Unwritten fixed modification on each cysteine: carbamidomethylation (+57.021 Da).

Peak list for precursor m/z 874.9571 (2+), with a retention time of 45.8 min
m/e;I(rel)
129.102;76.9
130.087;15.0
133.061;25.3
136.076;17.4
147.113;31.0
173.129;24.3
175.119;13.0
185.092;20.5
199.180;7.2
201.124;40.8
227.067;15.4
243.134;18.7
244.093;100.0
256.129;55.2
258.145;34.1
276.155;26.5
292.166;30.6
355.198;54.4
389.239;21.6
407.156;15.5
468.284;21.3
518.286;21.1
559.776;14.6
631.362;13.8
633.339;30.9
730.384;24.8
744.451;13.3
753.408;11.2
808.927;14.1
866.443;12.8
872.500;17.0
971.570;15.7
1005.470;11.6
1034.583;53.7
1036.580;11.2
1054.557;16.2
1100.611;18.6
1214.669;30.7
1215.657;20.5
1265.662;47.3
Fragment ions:
- 147.113: y1
- 276.155: y2
- 389.239: y3
- 518.286: y4
- 631.362: y5
- 744.451: y6
- 872.500: y7
- 971.570: y8
- 1100.611: y9
- 1214.669: y10
- 753.408: y12^2
- 244.093: b2
- 407.156: b3
- 1005.470: b8
- 559.776: b9^2
- 129.102: y1-18
- 130.087: y1-17
- 258.145: y2-18
- 808.927: y13-17^2
- 227.067: b2-17
- 866.443: parent-17^2
- 243.134: int(LE)
- 292.166: int(YK)
- 136.076: immonium Y
Assignment: DQYKNEVQLLEIEK
Conf.: 0.99
Modified residues: none; Chemical formula: C77H125N19O27; Calculated mass: 1747.8992 Da; Share of listed intensity explained: 56%; Protein match: MORC family CW-type zinc finger protein 3 (Morc3, F7BJB9); Location: 834-847; Residues whose order the peaks leave open: D1-Q2

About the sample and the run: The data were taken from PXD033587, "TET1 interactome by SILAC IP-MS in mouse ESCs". Sample source (organism): Mus musculus. The study asks whether TET1 has catalytic activity-independent functions at bivalent genes in mouse embryonic stem cells by mapping its protein interactome. FLAG-tagged TET1 immunoprecipitates were compared with empty-vector immunoprecipitates by SILAC, in two label-swapped biological replicates. Conditions of this sample: material: embryonic stem cells; silac mix: Tet1 FLAG IP (light) vs empty vector IP (heavy). Peptides were generated by digestion with trypsin. Peptides were fragmented with HCD and the spectra were recorded on LTQ Orbitrap Velos.